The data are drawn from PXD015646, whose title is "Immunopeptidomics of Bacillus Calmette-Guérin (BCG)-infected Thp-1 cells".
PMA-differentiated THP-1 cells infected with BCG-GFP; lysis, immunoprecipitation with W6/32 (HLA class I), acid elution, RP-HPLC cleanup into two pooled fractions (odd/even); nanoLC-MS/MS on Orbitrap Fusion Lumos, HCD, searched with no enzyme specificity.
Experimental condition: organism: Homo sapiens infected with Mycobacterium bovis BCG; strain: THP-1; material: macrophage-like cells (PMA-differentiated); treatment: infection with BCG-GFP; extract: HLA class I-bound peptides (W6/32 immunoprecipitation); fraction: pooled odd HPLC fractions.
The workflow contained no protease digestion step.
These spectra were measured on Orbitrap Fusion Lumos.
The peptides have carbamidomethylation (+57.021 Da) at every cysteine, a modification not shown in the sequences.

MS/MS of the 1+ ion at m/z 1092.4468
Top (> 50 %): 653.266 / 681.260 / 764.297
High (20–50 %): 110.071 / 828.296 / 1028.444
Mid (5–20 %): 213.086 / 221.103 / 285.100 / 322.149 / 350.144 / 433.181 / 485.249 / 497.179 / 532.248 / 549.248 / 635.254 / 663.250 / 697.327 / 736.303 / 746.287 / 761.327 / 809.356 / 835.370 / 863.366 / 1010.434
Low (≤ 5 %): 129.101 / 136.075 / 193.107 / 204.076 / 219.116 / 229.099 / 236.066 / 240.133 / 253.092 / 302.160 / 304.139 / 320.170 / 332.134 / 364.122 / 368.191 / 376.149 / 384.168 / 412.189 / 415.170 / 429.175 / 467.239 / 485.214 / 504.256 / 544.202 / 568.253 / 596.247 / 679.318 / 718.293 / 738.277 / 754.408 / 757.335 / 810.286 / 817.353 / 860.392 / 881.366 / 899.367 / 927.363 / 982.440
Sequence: (-17.03)-QGYPDHM(+15.99)VF
P(correct): 99%
Other candidates: nothing close
Modifications: cyclisation to pyroglutamate on the N-terminus and oxidation on M7 | Molecular formula: C50H65N11O15S | Monoisotopic mass: 1091.4382 Da | Mass error: +1.2 ppm | Bonds covered: 6 of 8 | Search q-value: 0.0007 | Source protein: Unconventional myosin-XVIIIa (MYO18A, Q92614) | Location: 1110-1118 | Measured neutral mass: 1091.440 Da
Ion assignments: 681.260 -> b_6; 653.266 -> a_6; 764.297 -> b_7-CH4SO; 1028.444 -> precursor-CH4SO; 110.071 -> imm. H; 828.296 -> b_7; 863.366 -> b_8-CH4SO; 350.144 -> PDH internal; 697.327 -> y_6-CH4SO; 485.249 -> y_4-CH4SO; 497.179 -> PDHM(+15.99) internal; 663.250 -> b_6-H2O; 761.327 -> y_6; 549.248 -> y_4; 596.247 -> PDHM(+15.99)V internal; 136.075 -> imm. Y; 544.202 -> b_5; 927.363 -> b_8; 899.367 -> a_8; 810.286 -> b_7-H2O; 384.168 -> HM(+15.99)V internal; 429.175 -> b_4; 376.149 -> YPD internal; 860.392 -> y_7-CH4SO; 412.189 -> y_3